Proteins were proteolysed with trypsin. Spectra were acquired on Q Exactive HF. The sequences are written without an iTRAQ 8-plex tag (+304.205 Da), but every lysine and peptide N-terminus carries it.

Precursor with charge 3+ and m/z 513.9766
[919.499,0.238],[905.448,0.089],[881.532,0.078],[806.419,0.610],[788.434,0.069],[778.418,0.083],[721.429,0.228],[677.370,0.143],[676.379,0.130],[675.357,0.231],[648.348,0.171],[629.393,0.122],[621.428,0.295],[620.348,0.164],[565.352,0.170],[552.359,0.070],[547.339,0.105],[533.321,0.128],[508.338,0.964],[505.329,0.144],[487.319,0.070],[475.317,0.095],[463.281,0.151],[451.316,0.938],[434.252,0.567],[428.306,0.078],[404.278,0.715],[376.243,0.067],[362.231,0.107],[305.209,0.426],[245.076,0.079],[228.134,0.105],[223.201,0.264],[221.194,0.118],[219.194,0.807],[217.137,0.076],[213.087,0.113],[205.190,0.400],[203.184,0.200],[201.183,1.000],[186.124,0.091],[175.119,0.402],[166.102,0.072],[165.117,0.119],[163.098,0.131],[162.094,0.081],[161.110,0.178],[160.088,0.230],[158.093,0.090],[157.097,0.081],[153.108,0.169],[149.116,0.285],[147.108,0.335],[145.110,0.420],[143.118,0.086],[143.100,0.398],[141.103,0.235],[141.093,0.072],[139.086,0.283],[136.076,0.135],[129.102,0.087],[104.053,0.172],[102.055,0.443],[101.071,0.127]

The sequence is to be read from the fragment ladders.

Precursor neutral mass is 1538.908 Da (m/z 513.9766, charge state 3+).

y ladder, starting at 19.018 for water plus a proton, read from the C-terminus:
y1 451.316: +432.298 = K(+304.21)
y2 508.338: +57.022 = G
y3 621.428: +113.090 = L/I
What is left from the last y ion to MH+: 918.49 = an unread stretch

b ions: N-terminus first, starting mass one proton (1.007):
b1 404.278: +403.271 = V with the terminal +304.21
b2 505.329: +101.051 = T
b3 620.348: +115.019 = perhaps D
b4 677.370: +57.022 = G
b5 806.419: +129.049 = E
b6 919.499: +113.080 = L/I
End of the b ladder to MH+ - H2O: 602.41 = an unread stretch

These singly charged ions give only part of the sequence: VT[115.019]GELLGK. I and L are not distinguished.

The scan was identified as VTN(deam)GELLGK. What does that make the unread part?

115.019: N(deam), 115.027 by calculation
Peptide mass: 1538.913 Da (calculated).

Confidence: 0.99
Labelled peaks: 451.316 y1; 508.338 y2; 621.428 y3; 404.278 b1; 505.329 b2; 620.348 b3; 677.370 b4; 806.419 b5; 919.499 b6; 487.319 b2-H2O; 778.418 a5; 102.055 immonium E; 305.209 cleaved tag